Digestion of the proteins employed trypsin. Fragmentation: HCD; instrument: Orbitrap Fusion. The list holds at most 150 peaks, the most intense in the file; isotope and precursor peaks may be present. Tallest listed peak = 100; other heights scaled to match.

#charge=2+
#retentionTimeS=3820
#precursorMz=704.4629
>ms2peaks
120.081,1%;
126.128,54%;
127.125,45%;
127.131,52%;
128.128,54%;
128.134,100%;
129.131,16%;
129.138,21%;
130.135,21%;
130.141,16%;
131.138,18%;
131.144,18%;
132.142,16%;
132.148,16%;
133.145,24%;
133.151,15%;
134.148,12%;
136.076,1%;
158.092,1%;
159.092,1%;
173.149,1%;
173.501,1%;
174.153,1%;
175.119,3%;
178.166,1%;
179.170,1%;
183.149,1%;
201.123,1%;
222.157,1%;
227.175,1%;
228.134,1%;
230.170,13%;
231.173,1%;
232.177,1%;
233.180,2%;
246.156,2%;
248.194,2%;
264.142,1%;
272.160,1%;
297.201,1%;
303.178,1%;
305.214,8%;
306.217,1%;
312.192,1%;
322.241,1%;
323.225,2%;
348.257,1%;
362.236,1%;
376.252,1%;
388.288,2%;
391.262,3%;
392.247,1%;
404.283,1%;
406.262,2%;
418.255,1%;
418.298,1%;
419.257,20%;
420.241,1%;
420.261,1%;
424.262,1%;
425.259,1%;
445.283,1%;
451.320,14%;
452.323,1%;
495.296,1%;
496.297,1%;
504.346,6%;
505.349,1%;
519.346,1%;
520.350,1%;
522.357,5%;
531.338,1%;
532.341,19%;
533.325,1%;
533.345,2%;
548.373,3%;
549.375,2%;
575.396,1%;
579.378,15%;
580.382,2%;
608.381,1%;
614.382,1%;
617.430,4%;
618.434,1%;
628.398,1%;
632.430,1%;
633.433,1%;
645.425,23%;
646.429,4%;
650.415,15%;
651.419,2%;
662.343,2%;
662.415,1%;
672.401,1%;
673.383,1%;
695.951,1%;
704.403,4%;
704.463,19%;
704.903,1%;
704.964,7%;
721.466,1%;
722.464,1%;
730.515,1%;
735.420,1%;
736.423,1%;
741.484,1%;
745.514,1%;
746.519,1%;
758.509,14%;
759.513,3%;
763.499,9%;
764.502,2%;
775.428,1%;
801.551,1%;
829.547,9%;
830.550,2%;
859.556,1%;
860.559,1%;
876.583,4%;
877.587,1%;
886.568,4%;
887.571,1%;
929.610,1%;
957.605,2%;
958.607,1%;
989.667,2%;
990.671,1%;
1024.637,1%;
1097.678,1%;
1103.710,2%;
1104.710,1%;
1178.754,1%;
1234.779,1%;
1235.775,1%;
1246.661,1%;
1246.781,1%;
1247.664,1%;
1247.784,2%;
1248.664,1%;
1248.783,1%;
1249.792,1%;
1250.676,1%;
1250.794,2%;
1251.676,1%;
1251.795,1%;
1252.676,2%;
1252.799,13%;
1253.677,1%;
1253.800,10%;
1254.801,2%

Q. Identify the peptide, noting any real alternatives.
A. (tmtpro)-NLLLAGAK(tmtpro) - secure, 99%

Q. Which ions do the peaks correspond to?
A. 128.13 -> reporter ion, 128.13 -> reporter ion, 126.13 -> reporter ion, 127.13 -> reporter ion, 127.13 -> reporter ion, 133.15 -> reporter ion, 645.43 -> b(3), 130.14 -> reporter ion, 129.14 -> reporter ion, 419.26 -> b(1), 532.34 -> b(2), 704.46 -> precursor^2+, 131.14 -> reporter ion, 131.14 -> reporter ion, 132.15 -> reporter ion, 132.14 -> reporter ion, 129.13 -> reporter ion, 130.14 -> reporter ion, 650.42 -> y(4), 133.15 -> reporter ion, 579.38 -> y(3), 758.51 -> b(4), 451.32 -> y(1), 134.15 -> reporter ion, 763.50 -> y(5), 829.55 -> b(5), 305.21 -> tag ion, 704.96 -> precursor^2+ iso1, 504.35 -> a(2), 522.36 -> y(2), 876.58 -> y(6), 886.57 -> b(6), 617.43 -> a(3), 646.43 -> b(3) iso1, 391.26 -> a(1), 759.51 -> b(4) iso1, 533.35 -> b(2) iso1, 957.61 -> b(7), 989.67 -> y(7), 764.50 -> y(5) iso1, 651.42 -> y(4) iso1, 830.55 -> b(5) iso1, 580.38 -> y(3) iso1, 730.52 -> a(4), 452.32 -> y(1) iso1, 695.95 -> precursor-NH3^2+, 887.57 -> b(6) iso1, 420.26 -> b(1) iso1, 877.59 -> y(6) iso1, 958.61 -> b(7) iso1, 505.35 -> a(2) iso1, 859.56 -> y(6)-NH3, 741.48 -> b(4)-NH3, 227.18 -> int. LL, 628.40 -> b(3)-NH3, 929.61 -> a(7), 801.55 -> a(5), 990.67 -> y(7) iso1, 618.43 -> a(3) iso1, 306.22 -> tag ion iso1

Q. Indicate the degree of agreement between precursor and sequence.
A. The expected m/z is 704.4626, making the error +0.4 ppm.